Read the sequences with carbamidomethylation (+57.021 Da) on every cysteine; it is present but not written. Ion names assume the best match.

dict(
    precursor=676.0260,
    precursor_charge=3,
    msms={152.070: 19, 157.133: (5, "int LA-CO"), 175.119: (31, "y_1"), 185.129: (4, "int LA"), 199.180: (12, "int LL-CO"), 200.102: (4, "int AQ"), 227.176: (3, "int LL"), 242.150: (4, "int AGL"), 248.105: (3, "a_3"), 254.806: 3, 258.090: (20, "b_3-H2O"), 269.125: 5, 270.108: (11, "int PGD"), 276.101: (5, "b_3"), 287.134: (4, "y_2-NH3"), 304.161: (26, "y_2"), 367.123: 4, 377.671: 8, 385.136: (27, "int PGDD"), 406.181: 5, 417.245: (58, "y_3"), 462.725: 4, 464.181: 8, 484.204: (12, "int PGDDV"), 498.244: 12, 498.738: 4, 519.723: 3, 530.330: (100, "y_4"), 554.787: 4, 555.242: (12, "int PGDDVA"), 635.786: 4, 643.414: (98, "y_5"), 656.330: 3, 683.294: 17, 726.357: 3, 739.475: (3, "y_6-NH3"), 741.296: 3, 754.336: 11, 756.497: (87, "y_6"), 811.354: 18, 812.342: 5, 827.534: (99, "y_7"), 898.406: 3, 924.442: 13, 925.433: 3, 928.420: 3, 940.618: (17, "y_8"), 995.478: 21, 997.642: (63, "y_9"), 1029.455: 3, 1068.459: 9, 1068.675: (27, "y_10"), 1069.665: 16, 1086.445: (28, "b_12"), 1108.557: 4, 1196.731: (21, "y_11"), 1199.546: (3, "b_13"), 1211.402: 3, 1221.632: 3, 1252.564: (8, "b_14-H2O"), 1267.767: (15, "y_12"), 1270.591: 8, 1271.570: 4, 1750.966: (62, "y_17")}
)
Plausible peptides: {"GSMPGDDVAQAGLALLLLER": "99%"}
Precursor mass error: -0.2 ppm | Cleavages seen: 13 of 19 | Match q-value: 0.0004 | Precursor neutral mass: 2025.056 Da

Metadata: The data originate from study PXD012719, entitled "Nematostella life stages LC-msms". Organism of origin: Nematostella vectensis. Enzyme used for proteolysis: trypsin. The mass spectrometer was Q Exactive. Processing: isotope clusters collapsed and converted to charge 1; other peaks left as measured.